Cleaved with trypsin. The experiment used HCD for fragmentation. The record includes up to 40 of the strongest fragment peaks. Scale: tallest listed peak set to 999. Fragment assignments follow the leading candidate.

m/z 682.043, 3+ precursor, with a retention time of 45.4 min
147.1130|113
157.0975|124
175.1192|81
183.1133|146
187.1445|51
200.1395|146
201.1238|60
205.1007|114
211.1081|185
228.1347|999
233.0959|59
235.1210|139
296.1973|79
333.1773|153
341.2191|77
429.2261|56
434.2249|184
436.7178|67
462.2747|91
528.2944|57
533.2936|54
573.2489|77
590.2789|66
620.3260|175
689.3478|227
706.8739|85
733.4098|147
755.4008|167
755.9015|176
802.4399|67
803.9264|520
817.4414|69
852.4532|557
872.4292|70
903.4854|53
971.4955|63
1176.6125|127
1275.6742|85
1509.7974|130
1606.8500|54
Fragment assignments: 147.1130 is y1, 333.1773 is y3, 434.2249 is y4, 533.2936 is y5, 620.3260 is y6, 733.4098 is y7, 1176.6125 is y11, 1275.6742 is y12, 706.8739 is y13++, 1509.7974 is y14, 755.4008 is y14++, 1606.8500 is y15, 803.9264 is y15++, 852.4532 is y16++, 228.1347 is b2, 341.2191 is b3, 211.1081 is b2-NH3, 200.1395 is a2, 183.1133 is internal VT-H2O, 201.1238 is internal VT, 235.1210 is internal PH, 429.2261 is internal PPPH, 528.2944 is internal PPPHV, 755.9015 is y14++ isotope
Likeliest peptide: INIPPPHVTNEVISVTGEK, very strong
Mods: none
Calculated monoisotopic mass: 2043.1001 Da
Explained intensity: 77%
Backbone bonds with an ion: 13 of 18
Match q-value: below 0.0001
Observed mass: 2043.107 Da
Order not fixed by the main ion series: I1-N2, T9-V12, G17-E18